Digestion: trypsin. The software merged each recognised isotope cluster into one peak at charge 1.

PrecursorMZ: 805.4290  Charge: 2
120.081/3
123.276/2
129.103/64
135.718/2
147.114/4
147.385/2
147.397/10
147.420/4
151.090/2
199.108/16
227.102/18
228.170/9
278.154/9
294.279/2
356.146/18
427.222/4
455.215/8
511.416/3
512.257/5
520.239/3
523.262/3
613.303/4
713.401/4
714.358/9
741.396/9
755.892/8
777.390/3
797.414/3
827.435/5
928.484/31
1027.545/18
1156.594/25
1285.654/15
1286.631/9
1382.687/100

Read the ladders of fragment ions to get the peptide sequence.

Precursor at m/z 805.4290 and 2+, hence neutral mass 1608.843 Da.

Start at 19.018 (water plus a proton) and follow the y series from the C-terminus:
y1 147.114: +128.096 = K
y2 278.154: +131.040 = M
y4 512.257: +234.103 = a mass that would fit A + Y, or F + S, or H + P
y5 613.303: +101.046 = T
y6 714.358: +101.055 = T
y7 827.435: +113.077 = L/I
y8 928.484: +101.049 = T
y9 1027.545: +99.061 = V
y10 1156.594: +129.049 = E
y11 1285.654: +129.060 = E
y12 1382.687: +97.033 = P
The whole peptide (MH+) lies 227.16 above the last y ion, matching a mass that would fit K + V

Result: [gap 227.16]PEEVTLTT[gap 234.103]MK, incomplete where a mass is shown. Any L could be I.

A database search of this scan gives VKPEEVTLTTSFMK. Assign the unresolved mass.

The gap of 227.16 is VK, calculated 227.163.
The gap of 234.103 is SF, calculated 234.100.
Total: 1608.843 Da calculated, 1608.843 Da from the precursor.

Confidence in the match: 0.99
Peak labels: {"1382.687": "y12", "129.103": "y1-H2O", "928.484": "y8", "1156.594": "y10", "227.102": "int PE", "1027.545": "y9", "356.146": "int PEE", "199.108": "int PE-CO", "1285.654": "y11", "278.154": "y2", "228.170": "b2", "714.358": "y6", "755.892": "y13(2+)", "455.215": "int PEEV", "827.435": "y7", "512.257": "y4", "613.303": "y5", "147.114": "y1", "120.081": "immonium F"}